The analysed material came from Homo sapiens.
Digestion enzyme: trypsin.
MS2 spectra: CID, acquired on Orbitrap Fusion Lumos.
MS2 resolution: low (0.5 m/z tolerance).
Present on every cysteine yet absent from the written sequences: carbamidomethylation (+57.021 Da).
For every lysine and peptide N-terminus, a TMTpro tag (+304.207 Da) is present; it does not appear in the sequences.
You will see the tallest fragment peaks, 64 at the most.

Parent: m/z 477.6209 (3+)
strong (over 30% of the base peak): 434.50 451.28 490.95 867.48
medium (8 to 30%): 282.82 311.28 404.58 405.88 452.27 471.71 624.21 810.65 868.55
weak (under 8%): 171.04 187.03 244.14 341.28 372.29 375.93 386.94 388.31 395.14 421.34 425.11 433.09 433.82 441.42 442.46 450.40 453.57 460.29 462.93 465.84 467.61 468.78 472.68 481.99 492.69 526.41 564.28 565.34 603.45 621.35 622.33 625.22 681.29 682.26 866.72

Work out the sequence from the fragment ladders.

The 3+ precursor at m/z 477.6209 corresponds to a neutral mass of 1429.841 Da.

Series: y; read from: C-terminus; start: water plus a proton (19.018):
y1 451.28: +432.26 = K(+304.21)
y2 564.28: +113.00 = L/I
y3 621.35: +57.07 = G
Remainder from the last y ion to MH+: 809.50 = residues left unassigned

b ions, from the N-terminus, starting at a proton (1.007):
b? 624.21: +623.20 = a gap, perhaps R + Y, after taking off the terminal +304.21
b? 681.29: +57.08 = G
b? 810.65: +129.36 = E
b? 867.48: +56.83 = G
Taking water and the last b ion from MH+ leaves 545.36 = a gap, perhaps K(+304.21) + L/I

What the steps support is [623.20]GEGLK; they leave the rest open. L is written for L/I.

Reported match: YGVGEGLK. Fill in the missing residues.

- [+304.2071]-YGV: calculated 623.360, observed 623.20
Peptide mass: 1429.843 Da (calculated).

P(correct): 99%
Assigned peaks:
  490.95 b7 2+
  451.28 y1
  434.50 b6 2+
  867.48 b6
  471.71 precursor-H2O 3+
  452.27 y1 M+1
  868.55 b6 M+1
  405.88 b5 2+
  624.21 b3
  311.28 y3 2+
  404.58 y5 2+
  282.82 y2 2+
  810.65 b5
  564.28 y2
  621.35 y3
  625.22 b3 M+1
  681.29 b4
  622.33 y3 M+1
  341.28 b4 2+
  375.93 y4 2+
  565.34 y2 M+1
  682.26 b4 M+1